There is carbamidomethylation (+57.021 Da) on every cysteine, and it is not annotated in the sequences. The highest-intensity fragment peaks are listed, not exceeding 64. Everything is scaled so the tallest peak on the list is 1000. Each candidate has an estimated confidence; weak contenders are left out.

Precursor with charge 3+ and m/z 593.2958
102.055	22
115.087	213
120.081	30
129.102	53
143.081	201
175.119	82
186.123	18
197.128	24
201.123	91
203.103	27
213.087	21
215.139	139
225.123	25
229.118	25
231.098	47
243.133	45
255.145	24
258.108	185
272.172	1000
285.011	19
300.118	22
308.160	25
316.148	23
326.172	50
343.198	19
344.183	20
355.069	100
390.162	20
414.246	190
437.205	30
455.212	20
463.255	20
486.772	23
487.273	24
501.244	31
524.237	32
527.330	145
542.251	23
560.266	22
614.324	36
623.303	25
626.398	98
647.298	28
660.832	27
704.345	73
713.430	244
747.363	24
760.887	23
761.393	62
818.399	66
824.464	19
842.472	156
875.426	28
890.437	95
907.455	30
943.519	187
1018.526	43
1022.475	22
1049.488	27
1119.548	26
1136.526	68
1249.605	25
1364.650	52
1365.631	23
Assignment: AADLSSNTKEFINDPR (prob. 99%)
Mods: none | Elemental formula: C75H120N22O28 | Intensity explained: 52% | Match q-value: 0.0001 | Species: Saccharomyces cerevisiae | Neutral mass: 1776.866 Da | Stretches of unproven order: S6-T8, N13-D14
Ions assigned: 272.17 -> y2, 115.09 -> a2, 143.08 -> b2, 258.11 -> b3, 890.44 -> y7, 201.12 -> int(LS), 175.12 -> y1, 704.35 -> y12²⁺, 818.40 -> y14²⁺, 761.39 -> y6, 1018.53 -> y8, 614.32 -> y5, 501.24 -> y4, 437.21 -> y7-NH3²⁺, 120.08 -> immonium F, 660.83 -> y11²⁺, 229.12 -> int(DL), 255.15 -> y2-NH3, 760.89 -> y13²⁺, 316.15 -> int(DLS), 102.06 -> immonium E, 213.09 -> int(DP), 390.16 -> int(SSNT)

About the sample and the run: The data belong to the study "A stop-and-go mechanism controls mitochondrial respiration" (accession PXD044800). Sample species: Saccharomyces cerevisiae. Conditions of this sample: material: mitochondria. Proteolysis: trypsin. Run on Orbitrap Exploris 480.